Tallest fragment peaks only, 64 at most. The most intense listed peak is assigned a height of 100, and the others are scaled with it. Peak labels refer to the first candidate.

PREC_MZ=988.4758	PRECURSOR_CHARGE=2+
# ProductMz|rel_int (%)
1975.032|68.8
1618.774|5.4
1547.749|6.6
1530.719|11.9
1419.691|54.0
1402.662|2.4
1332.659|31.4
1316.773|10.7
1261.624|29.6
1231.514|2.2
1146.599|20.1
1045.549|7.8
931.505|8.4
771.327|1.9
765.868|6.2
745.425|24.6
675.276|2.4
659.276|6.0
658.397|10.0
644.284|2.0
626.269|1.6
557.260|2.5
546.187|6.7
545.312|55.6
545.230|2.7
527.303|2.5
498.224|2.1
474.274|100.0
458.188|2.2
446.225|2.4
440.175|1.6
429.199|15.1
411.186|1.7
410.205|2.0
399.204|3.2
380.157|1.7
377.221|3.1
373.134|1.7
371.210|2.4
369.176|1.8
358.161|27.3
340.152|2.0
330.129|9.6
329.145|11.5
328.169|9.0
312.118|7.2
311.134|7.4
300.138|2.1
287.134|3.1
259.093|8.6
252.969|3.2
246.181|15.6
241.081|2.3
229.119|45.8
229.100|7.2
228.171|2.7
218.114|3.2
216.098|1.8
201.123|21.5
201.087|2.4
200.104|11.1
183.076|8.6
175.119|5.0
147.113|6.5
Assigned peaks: 147.113 y1, 183.076 int(EA-H2O), 200.104 int(AQ), 201.087 int(EA), 201.123 a2, 216.098 int(QS), 228.171 y2-H2O, 229.100 int(PM), 229.119 b2, 241.081 int(EE-H2O), 246.181 y2, 259.093 int(EE), 287.134 int(AQS), 300.138 int(APM), 311.134 int(EAQ-H2O), 312.118 int(EEA-H2O), 328.169 int(PMV), 329.145 int(EAQ), 330.129 int(EEA), 340.152 b3-H2O, 358.161 b3, 377.221 y3, 399.204 int(APMV), 411.186 b4-H2O, 429.199 b4, 458.188 int(EEAQ), 474.274 y4, 545.312 y5, 557.260 b5, 644.284 b6, 658.397 y6, 745.425 y7, 765.868 y14-NH3²⁺, 931.505 y8, 1045.549 y9, 1146.599 y10, 1231.514 b11, 1261.624 y11, 1332.659 y12, 1402.662 y13-NH3, 1419.691 y13, 1530.719 y14-NH3, 1547.749 y14, 1618.774 y15
Assignment: VEEAQSADTNWSIAPMVK
Probability: 99%
Molecular formula: C85H134N22O30S
Monoisotopic mass: 1974.9357 Da
Error: +0.7 ppm
Bonds covered: 16 of 17
Organism: Nematostella vectensis
Observed mass: 1974.937 Da

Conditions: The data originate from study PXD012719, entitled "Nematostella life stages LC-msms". Sample organism: Nematostella vectensis. Enzyme: trypsin. Note that the instrument was Q Exactive. Fragment m/z values are singly charged equivalents where a charge could be assigned, and as recorded otherwise.